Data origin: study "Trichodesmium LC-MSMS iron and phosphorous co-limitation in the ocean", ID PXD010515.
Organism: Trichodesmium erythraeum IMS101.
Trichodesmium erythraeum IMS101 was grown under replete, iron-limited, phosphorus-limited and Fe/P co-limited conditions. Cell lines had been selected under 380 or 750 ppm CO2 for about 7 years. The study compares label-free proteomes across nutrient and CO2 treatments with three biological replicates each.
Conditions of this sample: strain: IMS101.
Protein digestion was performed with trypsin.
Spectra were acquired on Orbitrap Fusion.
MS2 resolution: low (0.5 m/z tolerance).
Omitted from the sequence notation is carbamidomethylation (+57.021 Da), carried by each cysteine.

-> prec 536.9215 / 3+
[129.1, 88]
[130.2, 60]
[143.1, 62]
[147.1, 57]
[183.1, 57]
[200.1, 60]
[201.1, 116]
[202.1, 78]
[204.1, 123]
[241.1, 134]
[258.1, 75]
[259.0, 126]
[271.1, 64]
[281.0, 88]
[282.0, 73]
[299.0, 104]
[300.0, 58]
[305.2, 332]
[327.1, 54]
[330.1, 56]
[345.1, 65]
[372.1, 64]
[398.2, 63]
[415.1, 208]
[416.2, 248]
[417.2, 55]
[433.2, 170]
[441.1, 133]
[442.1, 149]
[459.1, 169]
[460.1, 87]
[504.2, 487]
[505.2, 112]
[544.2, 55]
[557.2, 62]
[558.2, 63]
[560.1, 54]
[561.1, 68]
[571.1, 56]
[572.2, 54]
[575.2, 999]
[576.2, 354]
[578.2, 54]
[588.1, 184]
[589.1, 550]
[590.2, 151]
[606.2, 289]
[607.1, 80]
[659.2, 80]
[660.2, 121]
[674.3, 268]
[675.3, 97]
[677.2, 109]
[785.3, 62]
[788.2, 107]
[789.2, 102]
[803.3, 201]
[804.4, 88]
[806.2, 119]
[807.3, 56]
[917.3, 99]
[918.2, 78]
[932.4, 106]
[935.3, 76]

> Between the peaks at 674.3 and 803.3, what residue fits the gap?
The step is 129.0; glutamate (E) has residue mass 129.0 and matches it.

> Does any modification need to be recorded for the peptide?
None to report.

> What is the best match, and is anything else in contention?
QESNFAEEVAAQTGK
ID confidence: 99%
Could also be: none close

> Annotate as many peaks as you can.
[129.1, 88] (y1-H2O)
[130.2, 60] (?)
[143.1, 62] (?)
[147.1, 57] (y1)
[183.1, 57] (?)
[200.1, 60] (?)
[201.1, 116] (?)
[202.1, 78] (?)
[204.1, 123] (y2)
[241.1, 134] (b2-NH3)
[258.1, 75] (b2)
[259.0, 126] (?)
[271.1, 64] (?)
[281.0, 88] (?)
[282.0, 73] (?)
[299.0, 104] (?)
[300.0, 58] (?)
[305.2, 332] (y3)
[327.1, 54] (b3-H2O)
[330.1, 56] (?)
[345.1, 65] (b3)
[372.1, 64] (?)
[398.2, 63] (?)
[415.1, 208] (y4-H2O)
[416.2, 248] (y4-NH3)
[417.2, 55] (y4-NH3 isotope)
[433.2, 170] (y4)
[441.1, 133] (b4-H2O)
[442.1, 149] (b4-NH3)
[459.1, 169] (b4)
[460.1, 87] (?)
[504.2, 487] (y5)
[505.2, 112] (y5 isotope)
[544.2, 55] (b10-H2O++)
[557.2, 62] (y6-H2O)
[558.2, 63] (y6-NH3)
[560.1, 54] (?)
[561.1, 68] (?)
[571.1, 56] (?)
[572.2, 54] (?)
[575.2, 999] (y6)
[576.2, 354] (y6 isotope)
[578.2, 54] (a5)
[588.1, 184] (b5-H2O)
[589.1, 550] (b11++ or b5-NH3)
[590.2, 151] (?)
[606.2, 289] (b5)
[607.1, 80] (b5 isotope)
[659.2, 80] (b6-H2O)
[660.2, 121] (b6-NH3)
[674.3, 268] (y7)
[675.3, 97] (y7 isotope)
[677.2, 109] (b6)
[785.3, 62] (?)
[788.2, 107] (b7-H2O)
[789.2, 102] (?)
[803.3, 201] (y8)
[804.4, 88] (y8 isotope)
[806.2, 119] (b7)
[807.3, 56] (b7 isotope)
[917.3, 99] (b8-H2O)
[918.2, 78] (?)
[932.4, 106] (y9)
[935.3, 76] (b8)

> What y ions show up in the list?
y1, y2, y3, y4, y5, y6, y7, y8 and y9.